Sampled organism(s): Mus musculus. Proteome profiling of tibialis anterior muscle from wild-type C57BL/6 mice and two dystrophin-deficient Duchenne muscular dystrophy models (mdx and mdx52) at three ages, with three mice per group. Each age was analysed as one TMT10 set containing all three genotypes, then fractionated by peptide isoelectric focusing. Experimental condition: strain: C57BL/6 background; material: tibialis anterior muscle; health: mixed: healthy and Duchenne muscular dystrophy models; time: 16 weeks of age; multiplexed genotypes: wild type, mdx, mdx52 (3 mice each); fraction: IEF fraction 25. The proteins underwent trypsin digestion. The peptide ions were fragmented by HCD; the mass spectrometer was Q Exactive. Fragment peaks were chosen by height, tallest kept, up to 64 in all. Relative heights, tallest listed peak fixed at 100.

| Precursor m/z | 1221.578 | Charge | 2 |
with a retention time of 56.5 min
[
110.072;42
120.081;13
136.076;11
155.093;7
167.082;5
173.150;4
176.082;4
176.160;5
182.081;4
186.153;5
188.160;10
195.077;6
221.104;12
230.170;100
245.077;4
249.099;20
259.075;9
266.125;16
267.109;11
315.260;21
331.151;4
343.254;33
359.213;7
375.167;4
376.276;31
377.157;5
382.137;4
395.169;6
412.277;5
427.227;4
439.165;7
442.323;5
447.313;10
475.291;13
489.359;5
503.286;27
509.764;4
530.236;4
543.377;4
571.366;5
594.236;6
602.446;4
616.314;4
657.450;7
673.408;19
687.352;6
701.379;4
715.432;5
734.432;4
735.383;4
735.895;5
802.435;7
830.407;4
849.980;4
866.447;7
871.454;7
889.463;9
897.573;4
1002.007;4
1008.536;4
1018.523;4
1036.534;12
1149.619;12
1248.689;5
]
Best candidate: (+229.16)-LC(+57.02)PTTSFLVENLDEHQM(+15.99)Y 98%
Modifications: a TMT 6/10/11-plex tag on the N-terminus, carbamidomethylation on C2 and oxidation on M17 | Formula: C104[13C]4H165N24[15N]O35S2 | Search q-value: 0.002 | Source protein: Titin (Ttn, A2ASS6) | Protein positions: 17137-17154 | Taxon: Mus musculus | Neutral mass: 2441.141 Da | Specificity: one end was not made by the enzyme
Fragment ions: 182.081 y1, 594.236 y4, 343.254 b1, 503.286 b2, 701.379 b4, 802.435 b5, 889.463 b6, 1036.534 b7, 1149.619 b8, 1248.689 b9, 439.165 y3-18, 530.236 y4-64, 871.454 b6-18, 1018.523 b7-18, 315.260 a1, 475.291 a2, 1008.536 a7, 377.157 internal EHQ-18, 382.137 internal DEH, 395.169 internal EHQ, 110.072 immonium H, 120.081 immonium F, 136.076 immonium Y, 230.170 cleaved tag